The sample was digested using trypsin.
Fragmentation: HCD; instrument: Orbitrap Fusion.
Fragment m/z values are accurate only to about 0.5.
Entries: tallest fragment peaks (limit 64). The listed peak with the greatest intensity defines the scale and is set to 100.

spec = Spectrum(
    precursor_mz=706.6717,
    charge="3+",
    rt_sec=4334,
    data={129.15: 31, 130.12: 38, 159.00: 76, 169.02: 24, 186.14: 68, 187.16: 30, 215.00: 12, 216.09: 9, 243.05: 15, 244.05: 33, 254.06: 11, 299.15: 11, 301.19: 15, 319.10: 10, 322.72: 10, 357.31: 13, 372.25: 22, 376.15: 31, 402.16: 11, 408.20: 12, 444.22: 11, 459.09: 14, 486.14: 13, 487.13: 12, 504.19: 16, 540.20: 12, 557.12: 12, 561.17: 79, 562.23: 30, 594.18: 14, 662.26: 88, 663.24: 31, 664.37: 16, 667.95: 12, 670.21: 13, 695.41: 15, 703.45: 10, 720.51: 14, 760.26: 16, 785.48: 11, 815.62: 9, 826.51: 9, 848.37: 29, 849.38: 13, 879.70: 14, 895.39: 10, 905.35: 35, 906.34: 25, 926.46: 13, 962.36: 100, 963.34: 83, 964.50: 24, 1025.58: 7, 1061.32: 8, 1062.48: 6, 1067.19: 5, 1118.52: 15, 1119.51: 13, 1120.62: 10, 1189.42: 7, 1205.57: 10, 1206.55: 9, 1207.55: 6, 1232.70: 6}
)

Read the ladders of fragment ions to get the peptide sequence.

With m/z 706.6717 and charge 3+, the precursor has a neutral mass of 2116.993 Da.

y ladder (C-terminus first), start = water + proton (19.018):
y ion 319.10: +300.08 = a gap, perhaps H + Y, or N + W
y ion 376.15: +57.05 = G
y ion 504.19: +128.04 = K/Q
y ion 561.17: +56.98 = G
y ion 662.26: +101.09 = T
y ion 848.37: +186.11 = W
y ion 905.35: +56.98 = G
y ion 962.36: +57.01 = G
y ion 1061.32: +98.96 = V
y ion 1118.52: +57.20 = G
y ion 1205.57: +87.05 = S
Gap from the last y ion to MH+: 912.43 = residues not identified by this step

For the b series, read from the N-terminus and start from a proton (1.007):
b2 186.14: +185.13 = a gap, perhaps A + N, or G + K/Q
b3 299.15: +113.01 = L/I
b5 557.12: +257.97 = a gap consistent with E + E
b6 670.21: +113.09 = L/I

Joining the ladders at b 670.21 and y 1205.57: 243.23 = a gap, perhaps D + K/Q, or E + N, or G + W, or R + S

What the steps support is (185.13 Da)L(257.97 Da)L(243.23 Da)SGVGGWTG(K/Q)G(300.08 Da); they leave the rest open. Any L could be I.

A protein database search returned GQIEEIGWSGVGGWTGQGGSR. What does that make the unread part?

GQ accounts for the 185.13 gap (calc. 185.080).
EE accounts for the 257.97 gap (calc. 258.085).
GW accounts for the 243.23 gap (calc. 243.101).
GSR accounts for the 300.08 gap (calc. 300.155).
Total: 2116.993 Da calculated, 2116.993 Da from the precursor.

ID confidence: high, 99%
What each peak is: 319.10 [y3 +GSR]; 376.15 [y4 +G]; 504.19 [y5 +Q]; 561.17 [y6 +G]; 662.26 [y7 +T]; 848.37 [y8 +W]; 905.35 [y9 +G]; 962.36 [y10 +G]; 1061.32 [y11 +V]; 1118.52 [y12 +G]; 1205.57 [y13 +S]; 186.14 [b2 +GQ]; 299.15 [b3 +I]; 557.12 [b5 +EE]; 670.21 [b6 +I]; 244.05 [y2-H2O]; 301.19 [y3-H2O]; 486.14 [y5-H2O]; 594.18 [y13-H2O^2]; 169.02 [b2-NH3]; 540.20 [b5-NH3]; 895.39 [b8-H2O]; 159.00 [imm. W]; 562.23 [y6 isotope]; 663.24 [y7 isotope]; 849.38 [y8 isotope]; 906.34 [y9 isotope]; 1062.48 [y11 isotope]; 1119.51 [y12 isotope]